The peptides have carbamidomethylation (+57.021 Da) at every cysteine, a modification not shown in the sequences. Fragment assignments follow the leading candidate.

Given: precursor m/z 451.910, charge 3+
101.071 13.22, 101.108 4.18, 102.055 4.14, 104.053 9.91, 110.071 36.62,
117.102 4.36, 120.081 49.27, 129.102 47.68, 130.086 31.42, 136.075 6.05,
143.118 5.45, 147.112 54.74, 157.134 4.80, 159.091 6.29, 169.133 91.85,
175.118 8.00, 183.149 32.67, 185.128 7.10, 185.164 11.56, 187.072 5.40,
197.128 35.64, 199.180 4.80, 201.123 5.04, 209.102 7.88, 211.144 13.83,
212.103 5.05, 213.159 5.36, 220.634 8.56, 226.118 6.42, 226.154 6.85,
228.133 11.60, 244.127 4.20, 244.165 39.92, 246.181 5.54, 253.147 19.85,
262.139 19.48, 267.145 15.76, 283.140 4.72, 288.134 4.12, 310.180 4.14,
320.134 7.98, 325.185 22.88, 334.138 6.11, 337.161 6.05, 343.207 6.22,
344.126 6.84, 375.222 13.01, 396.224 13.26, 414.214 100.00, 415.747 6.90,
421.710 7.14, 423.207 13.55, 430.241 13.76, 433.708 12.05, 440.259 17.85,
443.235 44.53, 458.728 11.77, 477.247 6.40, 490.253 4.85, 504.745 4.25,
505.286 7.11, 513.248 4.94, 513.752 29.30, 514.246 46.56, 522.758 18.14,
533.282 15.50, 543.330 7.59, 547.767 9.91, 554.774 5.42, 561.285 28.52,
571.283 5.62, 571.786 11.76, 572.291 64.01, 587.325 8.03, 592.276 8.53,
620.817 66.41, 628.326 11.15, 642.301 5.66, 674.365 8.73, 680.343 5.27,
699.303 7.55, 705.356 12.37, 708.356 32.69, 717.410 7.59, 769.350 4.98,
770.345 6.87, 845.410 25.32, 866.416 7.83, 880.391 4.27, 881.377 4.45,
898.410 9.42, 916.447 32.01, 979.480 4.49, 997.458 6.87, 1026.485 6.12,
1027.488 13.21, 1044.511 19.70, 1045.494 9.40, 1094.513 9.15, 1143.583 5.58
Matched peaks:
  147.112 y1 +K
  262.139 y2 +D
  375.222 y3 +L
  561.285 y5 +GE
  708.356 y6 +F
  845.410 y7 +H
  423.207 y7^2+
  916.447 y8 +A
  458.728 y8^2+
  1044.511 y9 +Q
  522.758 y9^2+
  1143.583 y10 +V
  572.291 y10^2+
  620.817 y11^2+ +P
  414.214 y11^3+
  211.144 b2 +IP
  490.253 b9^2+
  129.102 y1-H2O
  130.086 y1-NH3
  244.127 y2-H2O
  1027.488 y9-NH3
  513.752 y9-H2O^2+
  514.246 y9-NH3^2+
  183.149 a2
  169.133 internal PV-CO
  187.072 internal GE
  197.128 internal PV
  209.102 internal AH
  228.133 internal VQ
  325.185 internal PVQ
  334.138 internal FGE
  337.161 internal QAH
  396.224 internal PVQA
  533.282 internal PVQAH
  101.071 Imm-Q
  101.108 Imm-K
  102.055 Imm-E
  110.071 Imm-H
  120.081 Imm-F
Proposed peptide: IPVQAHFGELDK - 99%
Formula: C62H96N16O18 | Intensity explained: 66% | Backbone bonds with an ion: 10 of 11 | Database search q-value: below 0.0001 | Observed mass: 1352.708 Da | Residues whose order the peaks leave open: G8-E9

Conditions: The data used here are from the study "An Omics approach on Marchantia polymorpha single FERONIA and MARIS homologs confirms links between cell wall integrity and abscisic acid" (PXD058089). Sample origin: Marchantia polymorpha. Experimental condition: run type: fraction series; material: thallus with rhizoids; pooled conditions: Tak-1, Tak-2, Mpfer-1, Mpmri-1; extract: strong cation exchange fractionation; fraction: SCX fraction 8. The proteins underwent trypsin digestion. These are HCD spectra acquired on Q Exactive Plus.